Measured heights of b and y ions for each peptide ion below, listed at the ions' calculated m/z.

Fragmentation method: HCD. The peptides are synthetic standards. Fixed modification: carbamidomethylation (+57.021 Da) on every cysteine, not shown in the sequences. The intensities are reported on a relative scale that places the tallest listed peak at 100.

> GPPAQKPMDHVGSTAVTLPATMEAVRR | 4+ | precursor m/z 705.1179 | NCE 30
155.081	38	b2
175.119	19	y1
252.134	12	b3
323.171	8	b4
451.230	8	b5
515.777	8	y9++
530.256	19	b10++
579.790	15	b11++
622.843	8	y11++
632.676	12	y18+++
672.377	12	y12++
707.895	12	y13++
737.859	8	b15++
747.049	27	y21+++
758.419	8	y14++
789.747	15	y22+++
801.935	15	y15++
830.446	100	y16++
832.433	8	y23+++
856.112	8	y24+++
879.980	19	y17++
888.463	81	y25+++
922.445	8	b9
948.510	15	y18++
1030.546	8	y9
1120.070	31	y21++

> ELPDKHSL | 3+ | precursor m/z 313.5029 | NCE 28
110.071	39	imm(H)
132.102	56	y1
219.134	54	y2
243.134	24	b2
348.687	100	y6++
356.193	39	y3
404.203	77	b7++
484.288	19	y4
599.315	50	y5

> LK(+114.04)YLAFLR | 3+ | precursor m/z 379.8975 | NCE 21
175.119	8	y1
218.139	13	y3++
253.658	6	y4++
260.150	1	b3++
288.203	31	y2
310.200	2	y5++
316.692	2	b4++
352.211	1	b5++
356.229	8	b2
391.732	2	y6++
435.271	95	y3
506.309	100	y4
512.801	5	y7++
519.293	27	b3
619.393	11	y5
632.377	27	b4
703.414	14	b5
782.456	7	y6

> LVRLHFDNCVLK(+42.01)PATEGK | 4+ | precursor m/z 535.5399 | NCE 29
147.113	2	y1
204.134	6	y2
213.160	2	b2
301.661	20	y6++
333.177	4	y3
369.261	2	b3
386.714	4	y7++
434.225	11	y4
441.253	2	b7++
482.345	2	b4
498.275	11	b8++
505.262	9	y5
569.312	2	b14+++
578.290	61	b9++
602.314	100	y6
619.404	6	b5
627.824	53	b10++
684.366	30	b11++
766.472	2	b6
769.419	3	b12++
772.420	9	y7
881.499	3	b7
885.504	2	y8
995.542	2	b8
1155.573	2	b9
1254.641	2	b10

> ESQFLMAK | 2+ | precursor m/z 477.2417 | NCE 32
147.113	44	y1
217.082	5	b2
218.150	84	y2
345.140	3	b3
349.190	100	y3
462.274	66	y4
609.343	78	y5
737.401	15	y6
824.433	10	y7

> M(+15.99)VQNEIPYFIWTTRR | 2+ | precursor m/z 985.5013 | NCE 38
175.119	100	y1
247.111	29	b2
331.220	9	y2
375.170	35	b3
432.268	7	y3
489.213	11	b4
533.315	11	y4
618.255	40	b5
620.335	73	y9++
676.877	60	y10++
719.395	11	y5
741.399	5	y11++
798.420	11	y12++
832.479	9	y6
862.449	15	y13++
911.984	42	y14++
979.547	9	y7
1239.663	65	y9

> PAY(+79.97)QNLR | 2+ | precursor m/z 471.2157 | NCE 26
169.097	28	b2
175.119	18	y1
288.203	6	y2
402.246	8	y3
412.127	13	b3
422.689	9	y6++
530.305	17	y4
540.185	6	b4
654.228	7	b5
767.312	6	b6
773.334	75	y5
844.371	100	y6

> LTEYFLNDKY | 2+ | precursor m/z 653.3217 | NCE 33
182.081	14	y1
215.139	73	b2
310.176	41	y2
344.182	22	b3
400.203	5	y6++
425.203	32	y3
507.245	12	b4
539.246	90	y4
652.330	76	y5
654.313	11	b5
799.398	95	y6
962.462	99	y7
1091.504	100	y8
1192.552	72	y9

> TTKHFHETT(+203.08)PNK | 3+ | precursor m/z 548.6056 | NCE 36
147.113	20	y1
203.103	15	b2
261.156	20	y2
358.208	100	y3
491.741	5	b8++
615.325	8	b5
721.357	43	y10++
881.426	21	b7

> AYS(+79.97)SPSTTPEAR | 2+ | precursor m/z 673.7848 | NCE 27
175.119	8	y1
235.108	16	b2
246.156	8	y2
402.106	8	b3
429.719	24	y8++
472.251	35	y4
473.235	6	y9++
573.299	12	y5
761.379	17	y7
858.432	100	y8
945.464	15	y9
1112.462	11	y10

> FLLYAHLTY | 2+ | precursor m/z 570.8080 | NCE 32
182.081	23	y1
261.160	100	b2
283.129	10	y2
374.244	10	b3
396.213	3	y3
440.732	2	y7++
533.272	36	y4
604.309	25	y5
745.403	6	b6
767.372	40	y6
858.487	4	b7
880.456	71	y7
959.535	4	b8
993.540	12	y8

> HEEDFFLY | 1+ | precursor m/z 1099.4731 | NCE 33
267.109	94	b2
396.151	24	b3
511.178	95	b4
658.247	100	b5
805.315	90	b6
918.399	40	b7